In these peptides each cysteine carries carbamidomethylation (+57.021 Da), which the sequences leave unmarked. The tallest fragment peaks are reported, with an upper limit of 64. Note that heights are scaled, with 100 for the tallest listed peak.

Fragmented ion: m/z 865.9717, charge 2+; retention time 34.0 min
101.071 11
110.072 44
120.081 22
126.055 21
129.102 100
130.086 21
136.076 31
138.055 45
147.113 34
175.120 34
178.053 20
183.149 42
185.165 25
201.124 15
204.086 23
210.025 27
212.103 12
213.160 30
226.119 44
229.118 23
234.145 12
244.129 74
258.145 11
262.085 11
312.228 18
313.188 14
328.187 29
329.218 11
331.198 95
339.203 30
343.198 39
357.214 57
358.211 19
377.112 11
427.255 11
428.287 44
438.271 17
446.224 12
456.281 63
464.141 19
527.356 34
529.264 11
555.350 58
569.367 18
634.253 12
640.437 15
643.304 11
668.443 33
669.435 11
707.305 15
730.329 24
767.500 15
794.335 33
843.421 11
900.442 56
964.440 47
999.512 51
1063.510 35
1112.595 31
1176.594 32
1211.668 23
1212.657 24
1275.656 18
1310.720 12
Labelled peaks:
y1 +K 147.113
y2 +S 234.145
y3 +P 331.198
y4 +D 446.224
y6 +NM[Oxidation] 707.305
y7 +S 794.335
y9 +GI 964.440
y10 +V 1063.510
y11 +I 1176.594
y12 +V 1275.656
b2 +KD 244.129
b3 +I 357.214
b4 +V 456.281
b5 +V 555.350
b7 +IV 767.500
y1-H2O 129.102
y1-NH3 130.086
y3-H2O 313.188
y5-CH4SO 529.264
y6-CH4SO 643.304
y8-CH4SO 843.421
y9-CH4SO 900.442
y10-CH4SO 999.512
y11-CH4SO 1112.595
y12-CH4SO 1211.668
b2-H2O 226.119
b3-H2O 339.203
b4-H2O 438.271
a3 329.218
a4 428.287
a5 527.356
int. IV-CO 185.165
int. IS 201.124
int. IV 213.160
int. DI 229.118
int. GIS 258.145
int. NM[Oxidation] 262.085
int. IVV 312.228
int. DIV 328.187
int. NM[Oxidation]D 377.112
int. DIVV 427.255
Candidate: KDIVVIVGISNM[Oxidation]DPSK - 99%
Chemical formula: C75H131N19O25S
Matched intensity: 70%
From protein: Inactive serine protease 54 (PRSS54, Q6PEW0)
Order not fixed by the main ion series: K1-D2, G8-I9, N11-M12

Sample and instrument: Sample origin: Homo sapiens. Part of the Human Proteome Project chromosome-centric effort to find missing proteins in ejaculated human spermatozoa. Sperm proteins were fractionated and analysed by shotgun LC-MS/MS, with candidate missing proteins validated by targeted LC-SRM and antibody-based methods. The sample: material: ejaculated spermatozoa. The digest was prepared with trypsin. Which fragmentation method? HCD.